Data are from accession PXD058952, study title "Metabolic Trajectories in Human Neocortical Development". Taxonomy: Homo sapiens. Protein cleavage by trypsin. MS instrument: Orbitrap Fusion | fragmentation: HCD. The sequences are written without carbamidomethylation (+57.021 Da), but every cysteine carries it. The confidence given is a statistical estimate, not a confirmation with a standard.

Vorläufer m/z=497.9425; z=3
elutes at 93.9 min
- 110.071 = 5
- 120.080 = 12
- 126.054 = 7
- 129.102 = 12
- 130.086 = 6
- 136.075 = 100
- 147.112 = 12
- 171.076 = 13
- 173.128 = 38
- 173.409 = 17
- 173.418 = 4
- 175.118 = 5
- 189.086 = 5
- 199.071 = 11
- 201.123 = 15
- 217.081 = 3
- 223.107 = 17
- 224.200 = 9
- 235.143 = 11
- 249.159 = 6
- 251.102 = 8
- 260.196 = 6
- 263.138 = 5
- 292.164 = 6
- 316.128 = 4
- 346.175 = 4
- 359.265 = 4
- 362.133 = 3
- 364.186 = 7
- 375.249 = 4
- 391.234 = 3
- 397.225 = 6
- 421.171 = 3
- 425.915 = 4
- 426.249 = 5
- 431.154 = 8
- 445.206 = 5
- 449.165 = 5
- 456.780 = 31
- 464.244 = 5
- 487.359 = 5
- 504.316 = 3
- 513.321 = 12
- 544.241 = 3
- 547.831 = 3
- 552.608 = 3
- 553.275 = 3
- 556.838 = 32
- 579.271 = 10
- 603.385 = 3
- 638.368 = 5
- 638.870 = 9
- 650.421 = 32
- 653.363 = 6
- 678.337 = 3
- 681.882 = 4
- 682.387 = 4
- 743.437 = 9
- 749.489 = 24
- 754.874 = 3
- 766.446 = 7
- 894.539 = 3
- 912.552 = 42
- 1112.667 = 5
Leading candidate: ESYSIYVYKVLK
Est. probability: 99%
Chemical formula: C72H110N14O20 | Monoisotopic mass: 1490.8021 Da | Precursor error: +2.4 ppm | Backbone bonds with an ion: 11 of 11 | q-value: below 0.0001 | Measured neutral mass: 1490.806 Da | Residues whose order the peaks leave open: none
Identified fragments: [(136.08, "Y immonium"), (912.55, "y7+"), (173.13, "internal SI-CO"), (650.42, "y5+"), (556.84, "y9++"), (456.78, "y7++"), (749.49, "y6+"), (223.11, "internal SY-CO"), (201.12, "internal SI"), (147.11, "y1+"), (513.32, "y8++"), (129.10, "y1-H2O+"), (199.07, "b2-H2O+"), (235.14, "internal YV-CO"), (251.10, "internal SY"), (364.19, "internal YSI"), (260.20, "y2+"), (130.09, "y1-NH3+"), (292.16, "internal YK"), (426.25, "y10+++ M+1"), (189.09, "a2+"), (1112.67, "y9+"), (449.17, "b4-H2O+"), (487.36, "y4+"), (638.37, "y10++"), (263.14, "internal YV"), (375.25, "y6++"), (682.39, "y11++ M+1"), (346.18, "internal YSI-H2O"), (359.27, "y3+"), (425.92, "y10+++"), (681.88, "y11++"), (217.08, "b2+"), (504.32, "internal YKVL"), (362.13, "b3-H2O+"), (547.83, "y9-H2O++"), (391.23, "internal VYK")]